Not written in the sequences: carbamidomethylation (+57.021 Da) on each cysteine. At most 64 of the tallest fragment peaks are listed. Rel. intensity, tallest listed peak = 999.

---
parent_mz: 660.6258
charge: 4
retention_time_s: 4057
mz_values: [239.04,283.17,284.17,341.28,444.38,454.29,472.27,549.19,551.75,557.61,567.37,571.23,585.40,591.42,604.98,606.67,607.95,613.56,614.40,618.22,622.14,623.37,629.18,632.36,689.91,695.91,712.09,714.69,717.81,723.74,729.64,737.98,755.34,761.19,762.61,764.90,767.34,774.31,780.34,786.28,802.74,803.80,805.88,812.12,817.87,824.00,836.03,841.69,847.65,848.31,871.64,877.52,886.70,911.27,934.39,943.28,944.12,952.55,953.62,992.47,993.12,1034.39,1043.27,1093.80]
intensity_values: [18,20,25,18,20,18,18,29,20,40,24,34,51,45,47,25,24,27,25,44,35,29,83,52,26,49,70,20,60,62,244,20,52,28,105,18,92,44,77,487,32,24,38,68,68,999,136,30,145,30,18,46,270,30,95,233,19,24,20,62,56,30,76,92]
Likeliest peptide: VALGITTVLTM[+15.9949]TTINTHLRETLPK
Confidence in the match: almost certain, 99%
Elemental formula: C116H203N31O36S | Theoretical neutral mass: 2638.4728 Da | Precursor mass error: +0.5 ppm | Bonds covered: 10 of 23 | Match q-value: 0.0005 | Residues whose order the peaks leave open: A2-L3, T7-V8, T13-K24
Fragment ions:
824.00  b16^2+ or y22^3+
786.28  y21^3+
886.70  y15^2+
729.64  y19^3+
943.28  y16^2+
847.65  y23^3+
836.03  y14^2+
762.61  y13^2+
934.39  y16-H2O^2+ or y16-NH3^2+
1093.80  y19^2+
767.34  y20^3+
629.18  y16^3+
1043.27  y18^2+
712.09  y12^2+
755.34  b8
284.17  b3
454.29  b5
341.28  b4

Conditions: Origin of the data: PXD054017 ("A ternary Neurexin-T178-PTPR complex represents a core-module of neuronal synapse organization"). Organisms in this study: Mus musculus and Rattus norvegicus. Sample details: material: brain membrane fraction; treatment: affinity purification with anti-GBRA1; method: Orbitrap Elite, CID top10. The digest was prepared with trypsin. Low-resolution MS/MS; allow 0.5 m/z on fragment masses.